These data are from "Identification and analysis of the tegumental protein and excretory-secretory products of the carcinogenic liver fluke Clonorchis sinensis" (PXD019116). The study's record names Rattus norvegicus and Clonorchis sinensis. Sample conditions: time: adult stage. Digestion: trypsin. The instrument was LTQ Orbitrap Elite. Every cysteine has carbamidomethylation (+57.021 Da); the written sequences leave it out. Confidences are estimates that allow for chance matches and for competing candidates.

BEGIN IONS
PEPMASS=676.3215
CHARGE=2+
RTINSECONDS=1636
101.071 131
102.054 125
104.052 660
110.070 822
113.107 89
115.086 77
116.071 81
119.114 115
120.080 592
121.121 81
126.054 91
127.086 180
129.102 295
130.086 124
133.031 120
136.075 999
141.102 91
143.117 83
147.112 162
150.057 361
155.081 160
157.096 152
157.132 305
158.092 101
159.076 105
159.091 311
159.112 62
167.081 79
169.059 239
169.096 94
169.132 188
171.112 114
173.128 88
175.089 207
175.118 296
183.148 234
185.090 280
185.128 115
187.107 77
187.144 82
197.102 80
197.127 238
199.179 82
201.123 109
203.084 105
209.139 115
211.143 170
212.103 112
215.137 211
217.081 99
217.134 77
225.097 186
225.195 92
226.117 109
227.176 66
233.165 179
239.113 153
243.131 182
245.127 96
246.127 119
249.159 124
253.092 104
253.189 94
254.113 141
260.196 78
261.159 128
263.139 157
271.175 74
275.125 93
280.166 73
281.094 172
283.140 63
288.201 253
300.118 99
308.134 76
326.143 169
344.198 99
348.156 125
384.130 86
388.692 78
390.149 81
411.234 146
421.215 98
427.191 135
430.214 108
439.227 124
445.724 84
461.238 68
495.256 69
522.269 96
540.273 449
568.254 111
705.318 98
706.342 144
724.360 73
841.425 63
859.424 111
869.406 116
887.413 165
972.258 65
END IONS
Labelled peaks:
  150.057 y1 +M
  281.094 y2 +M
  215.137 b2 +IT
  439.227 b4 +SH
  540.273 b5 +T
  724.360 b7 +PS
  887.413 b8 +Y
  197.127 b2-H2O
  421.215 b4-H2O
  706.342 b7-H2O
  869.406 b8-H2O
  187.144 a2
  411.234 a4
  859.424 a8
  308.134 int. TSH-H2O
  326.143 int. TSH
  427.191 int. TSHT
  461.238 int. PSYL
  104.052 Imm-M
  110.070 Imm-H
  136.075 Imm-Y
Plausible peptides:
1. ITSHTPSYLAMM 0.99
Mods: none; Theoretical neutral mass: 1350.6312 Da; Precursor mass error: -2.0 ppm; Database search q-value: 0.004; Source protein: Fructose-bisphosphate aldolase (CSKR_113606, A0A8T1MDJ1); Cleavage: one end was not made by the enzyme; Residues the ladder does not order: I1-T2, S3-H4, P6-S7, L9-A10